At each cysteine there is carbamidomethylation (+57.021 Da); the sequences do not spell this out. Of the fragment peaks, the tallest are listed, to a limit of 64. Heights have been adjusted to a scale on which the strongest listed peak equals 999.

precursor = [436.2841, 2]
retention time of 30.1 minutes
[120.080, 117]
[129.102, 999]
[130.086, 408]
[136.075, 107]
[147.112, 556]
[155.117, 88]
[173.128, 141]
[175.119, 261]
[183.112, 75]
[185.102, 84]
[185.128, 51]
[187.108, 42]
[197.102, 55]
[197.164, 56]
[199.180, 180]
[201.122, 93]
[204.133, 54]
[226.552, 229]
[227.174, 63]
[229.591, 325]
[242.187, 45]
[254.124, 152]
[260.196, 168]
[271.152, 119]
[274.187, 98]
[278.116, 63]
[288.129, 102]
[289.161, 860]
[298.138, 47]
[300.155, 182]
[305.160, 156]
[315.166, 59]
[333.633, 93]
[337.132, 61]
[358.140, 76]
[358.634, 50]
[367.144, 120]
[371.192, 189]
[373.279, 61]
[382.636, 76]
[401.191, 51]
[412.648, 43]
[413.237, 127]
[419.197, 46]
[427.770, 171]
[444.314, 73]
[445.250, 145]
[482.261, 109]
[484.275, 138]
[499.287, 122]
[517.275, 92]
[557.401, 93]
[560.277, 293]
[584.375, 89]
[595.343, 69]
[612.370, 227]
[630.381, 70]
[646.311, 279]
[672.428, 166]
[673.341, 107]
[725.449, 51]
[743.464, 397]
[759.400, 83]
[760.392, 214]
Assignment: KADIALIK - 99%
Chemical formula: C40H74N10O11
Monoisotopic mass: 870.5539 Da
Source protein: Acetate CoA-transferase subunit alpha (CBS1_00055, A0ABX5QPI7)
Neutral mass: 870.554 Da
Termini: one end was not made by the enzyme
Peak assignments: 147.112 [y1]; 260.196 [y2]; 373.279 [y3]; 444.314 [y4]; 557.401 [y5]; 672.428 [y6]; 743.464 [y7]; 315.166 [b3]; 499.287 [b5]; 612.370 [b6]; 725.449 [b7]; 129.102 [y1-H2O]; 130.086 [y1-NH3]; 242.187 [y2-H2O]; 183.112 [b2-NH3]; 298.138 [b3-NH3]; 482.261 [b5-NH3]; 595.343 [b6-NH3]; 584.375 [a6]; 427.770 [prec-NH3²⁺]; 300.155 [internal ADI]; 371.192 [internal ADIA]; 413.237 [internal DIAL]

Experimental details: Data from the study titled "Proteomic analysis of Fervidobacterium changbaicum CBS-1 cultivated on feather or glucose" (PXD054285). Sample from Fervidobacterium changbaicum. Conditions of this sample: strain: CBS-1; genome: CP026721. Proteins were subjected to digestion with trypsin. Note that the instrument was Orbitrap Exploris 480.